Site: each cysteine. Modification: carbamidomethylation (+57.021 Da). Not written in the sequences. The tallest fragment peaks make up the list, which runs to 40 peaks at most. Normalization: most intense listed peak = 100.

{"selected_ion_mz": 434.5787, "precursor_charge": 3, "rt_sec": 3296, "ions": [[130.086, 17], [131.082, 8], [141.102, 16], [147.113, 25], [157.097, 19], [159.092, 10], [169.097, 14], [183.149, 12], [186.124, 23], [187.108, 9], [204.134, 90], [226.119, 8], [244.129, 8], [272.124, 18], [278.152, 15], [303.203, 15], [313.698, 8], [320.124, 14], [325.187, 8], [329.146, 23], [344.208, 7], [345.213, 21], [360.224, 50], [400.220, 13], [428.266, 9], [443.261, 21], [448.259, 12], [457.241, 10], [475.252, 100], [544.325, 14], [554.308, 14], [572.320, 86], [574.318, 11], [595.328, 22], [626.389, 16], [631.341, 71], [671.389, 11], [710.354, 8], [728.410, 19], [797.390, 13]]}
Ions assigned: 147.11 y(1) +K, 204.13 y(2) +G, 303.20 y(3) +V, 360.22 y(4) +G, 475.25 y(5) +D, 574.32 y(6) +V, 631.34 y(7) +G, 428.27 b(3) +KWI, 572.32 b(5) +SG, 671.39 b(6) +V, 728.41 b(7) +G, 130.09 y(1)-NH3, 186.12 y(2)-H2O, 187.11 y(2)-NH3, 457.24 y(5)-H2O, 554.31 b(5)-H2O, 278.15 b(5)-NH3++, 544.33 a(5), 157.10 internal GV, 226.12 internal SGV-H2O, 244.13 internal SGV, 272.12 internal GVD, 329.15 internal GVDG, 159.09 imm W
Possible peptides:
1) KWISGVGVDGVGK (confident, 99%)
Chemical formula: C59H96N16O17
Error: +0.3 ppm
Protein: Ribulose bisphosphate carboxylase/oxygenase activase, chloroplastic (KK1_045173, A0A151QUI2)
Protein's organism: Cajanus cajan
Residues the ladder does not order: K1-I3, S4-G5

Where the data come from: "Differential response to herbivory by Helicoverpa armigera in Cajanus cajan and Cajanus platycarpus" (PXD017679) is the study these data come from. This sample is of Cajanus cajan origin. Recorded for this sample: material: leaf. Proteolytic enzyme: trypsin. Instrument: Q Exactive HF.